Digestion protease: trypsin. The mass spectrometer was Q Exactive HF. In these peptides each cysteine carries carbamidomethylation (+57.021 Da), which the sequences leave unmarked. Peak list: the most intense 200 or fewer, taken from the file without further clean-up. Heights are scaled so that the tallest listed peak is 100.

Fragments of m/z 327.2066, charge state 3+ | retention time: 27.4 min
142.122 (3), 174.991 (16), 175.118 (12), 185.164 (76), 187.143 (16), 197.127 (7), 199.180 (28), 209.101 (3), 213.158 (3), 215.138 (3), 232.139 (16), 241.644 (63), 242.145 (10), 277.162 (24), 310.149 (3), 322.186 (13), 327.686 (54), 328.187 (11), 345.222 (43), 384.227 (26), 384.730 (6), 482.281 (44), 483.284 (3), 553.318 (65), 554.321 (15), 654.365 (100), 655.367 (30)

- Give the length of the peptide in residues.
  The peptide has 9 residues.

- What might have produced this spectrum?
  VIITAHLGR
Probability correct: 99%

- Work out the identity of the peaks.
  - y1, 175.118
- y2, 232.139
- y3, 345.222
- y4, 482.281
- y4^2, 241.644
- y5, 553.318
- y5^2, 277.162
- y6, 654.365
- y7^2, 384.227
- b2, 213.158
- a2, 185.164
- IT-CO internal, 187.143
- IT-H2O internal, 197.127
- AH internal, 209.101
- IT internal, 215.138
- TAH internal, 310.149
- AHL internal, 322.186
- y4^2 13C, 242.145
- y7^2 13C, 384.730
- y4 13C, 483.284
- y5 13C, 554.321
- y6 13C, 655.367